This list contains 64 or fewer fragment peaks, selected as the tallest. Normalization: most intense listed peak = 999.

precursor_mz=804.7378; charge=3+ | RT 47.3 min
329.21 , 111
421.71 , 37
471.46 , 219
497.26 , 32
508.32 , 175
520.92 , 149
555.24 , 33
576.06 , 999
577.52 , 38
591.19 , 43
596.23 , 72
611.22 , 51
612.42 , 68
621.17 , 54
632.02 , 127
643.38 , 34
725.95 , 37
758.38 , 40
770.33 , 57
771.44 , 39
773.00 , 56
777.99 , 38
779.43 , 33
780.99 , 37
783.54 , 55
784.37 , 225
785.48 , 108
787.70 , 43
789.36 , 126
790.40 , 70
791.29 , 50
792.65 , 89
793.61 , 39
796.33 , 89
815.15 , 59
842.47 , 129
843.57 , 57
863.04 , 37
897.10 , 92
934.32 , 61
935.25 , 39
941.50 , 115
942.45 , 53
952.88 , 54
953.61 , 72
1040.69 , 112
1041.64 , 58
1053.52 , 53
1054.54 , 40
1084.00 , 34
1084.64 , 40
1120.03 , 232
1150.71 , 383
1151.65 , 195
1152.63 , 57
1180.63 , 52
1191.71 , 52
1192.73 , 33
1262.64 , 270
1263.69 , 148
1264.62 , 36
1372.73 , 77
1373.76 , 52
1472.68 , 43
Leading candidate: [+229.1629]-VPADTEVVC[+47.9847]APPTAYIDFAR (prob. 90%)
PTMs: a TMT 6/10/11-plex tag on the N-terminus and trioxidation on C9 | Molecular formula: C104[13C]4H167N24[15N]O35S | Calculated monoisotopic mass: 2411.1882 Da | Error: +1.4 ppm | Cleavages seen: 13 of 19 | Taxon: Homo sapiens
Assigned peaks: 329.21: b1; 471.46: b7^2+; 497.26: b3; 508.32: y4; 520.92: b8^2+; 576.06: y10^2+; 612.42: b4; 632.02: b10^2+; 779.43: b13^2+; 784.37: y6; 785.48: y6 isotope; 815.15: b14^2+; 842.47: b6; 843.57: b6 isotope; 941.50: b7; 942.45: b7 isotope; 1040.69: b8; 1041.64: b8 isotope; 1053.52: y9; 1054.54: y9 isotope; 1120.03: b19^2+; 1150.71: y10; 1151.65: y10 isotope; 1191.71: b9; 1192.73: b9 isotope; 1262.64: b10; 1263.69: b10 isotope; 1372.73: y12; 1373.76: y12 isotope

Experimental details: The sample originates from Homo sapiens. Experimental condition: material: cell line lysate. The proteins underwent trypsin digestion. Setup: Orbitrap Fusion, CID. Fragments were measured at unit resolution, so match them within 0.5 m/z.